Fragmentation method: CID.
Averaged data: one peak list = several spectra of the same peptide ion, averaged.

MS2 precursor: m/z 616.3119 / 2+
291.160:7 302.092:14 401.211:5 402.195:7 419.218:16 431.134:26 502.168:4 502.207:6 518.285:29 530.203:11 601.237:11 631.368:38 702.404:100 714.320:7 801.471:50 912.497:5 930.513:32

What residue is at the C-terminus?
K (lysine).

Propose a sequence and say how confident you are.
{"DGEEVALVQSGK": "near certain, 99%"}

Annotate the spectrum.
291.160 y3, 302.092 b3, 401.211 y4-H2O, 402.195 y4-NH3, 419.218 y4, 431.134 b4, 502.207 a5, 518.285 y5, 530.203 b5, 601.237 b6, 631.368 y6, 702.404 y7, 714.320 b7, 801.471 y8, 912.497 y9-H2O, 930.513 y9